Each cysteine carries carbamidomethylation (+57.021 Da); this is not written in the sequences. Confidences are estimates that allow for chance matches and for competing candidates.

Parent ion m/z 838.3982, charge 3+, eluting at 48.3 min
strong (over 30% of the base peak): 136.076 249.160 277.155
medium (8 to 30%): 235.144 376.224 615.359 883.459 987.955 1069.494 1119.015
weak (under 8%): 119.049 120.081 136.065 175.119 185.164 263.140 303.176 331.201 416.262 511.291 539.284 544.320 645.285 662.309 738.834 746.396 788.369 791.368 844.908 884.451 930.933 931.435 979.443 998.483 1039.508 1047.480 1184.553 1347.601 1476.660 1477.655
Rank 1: YLVYNGDLVEYDADHMAQLQR (confidence 0.99)
Molecular formula: C111H165N29O36S
Theoretical neutral mass: 2512.1693 Da
Precursor error: +1.4 ppm
Intensity explained: 93%
Bond coverage: 17 of 20
From protein: Exocyst complex component 8 (EXOC8, Q8IYI6)
Protein positions: 182-202
Observed mass: 2512.173 Da
Order taken from the database: Y1-L2, G6-D7, D12-A13
Peak identities: 277.155 (b2), 249.160 (a2), 136.076 (imm Y), 376.224 (b3), 1069.494 (y18++), 987.955 (y17++), 1119.015 (y19++), 615.359 (y5), 235.144 (internal-VY-CO), 883.459 (y7), 931.435 (y16++ isotope), 175.119 (y1), 746.396 (y6), 544.320 (y4), 1347.601 (y11), 930.933 (y16++), 416.262 (y3), 1184.553 (y10), 511.291 (a4), 844.908 (y14++), 979.443 (y17-NH3++), 998.483 (y8), 263.140 (internal-VY), 539.284 (b4), 303.176 (y2), 788.369 (y13++), 1476.660 (y12), 738.834 (y12++)

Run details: Sample origin: Homo sapiens. Spectra were acquired by HCD fragmentation.